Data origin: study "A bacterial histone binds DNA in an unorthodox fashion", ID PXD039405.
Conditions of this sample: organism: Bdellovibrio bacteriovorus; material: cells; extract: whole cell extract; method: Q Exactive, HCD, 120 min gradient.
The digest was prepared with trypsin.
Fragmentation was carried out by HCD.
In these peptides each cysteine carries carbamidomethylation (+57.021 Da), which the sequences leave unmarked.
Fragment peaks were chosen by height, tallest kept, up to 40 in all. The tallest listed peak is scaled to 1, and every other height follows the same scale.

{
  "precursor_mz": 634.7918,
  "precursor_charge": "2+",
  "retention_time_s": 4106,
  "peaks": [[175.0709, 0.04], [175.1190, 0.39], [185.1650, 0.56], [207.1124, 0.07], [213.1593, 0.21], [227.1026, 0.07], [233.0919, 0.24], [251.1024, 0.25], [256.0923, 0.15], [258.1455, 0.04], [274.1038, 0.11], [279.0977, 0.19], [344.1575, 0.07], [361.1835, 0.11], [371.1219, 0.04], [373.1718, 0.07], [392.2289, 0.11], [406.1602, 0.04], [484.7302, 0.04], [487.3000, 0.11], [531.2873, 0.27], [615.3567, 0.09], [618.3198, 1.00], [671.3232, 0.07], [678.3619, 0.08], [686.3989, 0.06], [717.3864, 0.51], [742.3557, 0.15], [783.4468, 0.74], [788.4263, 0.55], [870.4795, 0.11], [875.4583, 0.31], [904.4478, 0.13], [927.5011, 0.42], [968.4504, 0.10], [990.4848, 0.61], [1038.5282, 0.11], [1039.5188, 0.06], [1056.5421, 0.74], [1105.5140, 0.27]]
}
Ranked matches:
1. YDDSAVSGIADR (confidence 99%)
Formula: C52H81N15O22
Monoisotopic mass: 1267.5681 Da
Precursor mass error: +0.8 ppm
Share of listed intensity explained: 53%
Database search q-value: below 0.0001
Source protein: EF-hand domain-containing protein (B9G79_05675, A0A1Z3N6J7)
Position in protein: 341-352
What each peak is: y1 = 175.1190 | a2 = 251.1024 | internal-DSA-18 = 256.0923 | internal-SAV = 258.1455 | internal-DSA = 274.1038 | b2 = 279.0977 | y3-17 = 344.1575 | y3 = 361.1835 | internal-DSAV = 373.1718 | y5 = 531.2873 | y6 = 618.3198 | y7 = 717.3864 | y8 = 788.4263 | y9 = 875.4583 | y10 = 990.4848 | y11 = 1105.5140
Apparently also in the isolation window: VIEGSPAQAAGLR [z=2] - b2 = 213.1593 | y5 = 487.3000 | y6 = 615.3567 | y7 = 686.3989 | y8 = 783.4468 | y9 = 870.4795 | y10 = 927.5011 | y11 = 1056.5421